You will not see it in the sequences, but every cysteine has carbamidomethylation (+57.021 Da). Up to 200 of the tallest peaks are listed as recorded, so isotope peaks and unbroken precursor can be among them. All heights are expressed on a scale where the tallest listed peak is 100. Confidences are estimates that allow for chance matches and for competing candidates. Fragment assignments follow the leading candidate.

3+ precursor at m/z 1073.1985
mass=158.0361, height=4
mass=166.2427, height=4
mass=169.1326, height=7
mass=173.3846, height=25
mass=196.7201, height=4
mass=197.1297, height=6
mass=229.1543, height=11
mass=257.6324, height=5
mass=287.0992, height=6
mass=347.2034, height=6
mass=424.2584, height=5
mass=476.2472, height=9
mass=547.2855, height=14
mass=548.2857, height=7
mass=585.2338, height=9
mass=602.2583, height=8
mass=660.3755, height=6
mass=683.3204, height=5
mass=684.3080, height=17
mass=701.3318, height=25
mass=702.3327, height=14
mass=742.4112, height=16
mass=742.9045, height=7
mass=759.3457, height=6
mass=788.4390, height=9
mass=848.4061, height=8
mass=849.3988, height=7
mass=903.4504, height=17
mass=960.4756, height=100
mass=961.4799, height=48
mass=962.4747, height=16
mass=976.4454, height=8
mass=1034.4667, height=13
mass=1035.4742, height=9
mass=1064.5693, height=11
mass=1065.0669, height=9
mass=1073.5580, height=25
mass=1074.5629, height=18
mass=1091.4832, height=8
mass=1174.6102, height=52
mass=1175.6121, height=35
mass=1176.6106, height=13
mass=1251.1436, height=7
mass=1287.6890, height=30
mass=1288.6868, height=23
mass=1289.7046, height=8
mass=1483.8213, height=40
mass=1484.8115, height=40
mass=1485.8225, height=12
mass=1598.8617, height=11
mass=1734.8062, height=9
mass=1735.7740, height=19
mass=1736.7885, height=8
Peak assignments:
347.2034	y3 +TAR
476.2472	y4 +E
547.2855	y5 +A
660.3755	y6 +I
788.4390	y7 +Q
903.4504	y8 +D
960.4756	y9 +G
1174.6102	y11 +TI
1287.6890	y12 +L
1483.8213	y14 +PV
742.4112	y14(2+)
287.0992	b3 +GND
602.2583	b6 +IAM
701.3318	b7 +V
848.4061	b8 +F
976.4454	b9 +Q
1091.4832	b10 +D
1734.8062	b16
585.2338	b6-NH3
683.3204	b7-H2O
684.3080	b7-NH3
169.1326	internal PV-CO
197.1297	internal PV
424.2584	internal LNPV
548.2857	y5 13C
702.3327	b7 13C
961.4799	y9 13C
962.4747	y9 13C2
1175.6121	y11 13C
1176.6106	y11 13C2
1288.6868	y12 13C
First choice: GNDIAMVFQDPMTSLNPVLTIGDQIAETAR, 99%
Modified residues: none
Formula: C138H225N37O47S2
Mass error: -1.8 ppm
Backbone bonds with an ion: 16 of 29
Taxon: Ferrimicrobium acidiphilum
Stretches of unproven order: G1-D3, I4-M6, P11-N16, P17-V18, T20-I21, T28-R30

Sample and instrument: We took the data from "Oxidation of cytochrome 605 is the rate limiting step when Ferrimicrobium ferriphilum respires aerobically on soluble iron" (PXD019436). The material is from Ferrimicrobium acidiphilum DSM 19497. Conditions of this sample: strain: DSM 19497; material: cells. Proteins were cut into peptides with trypsin. Recorded with HCD fragmentation (instrument: Orbitrap Fusion).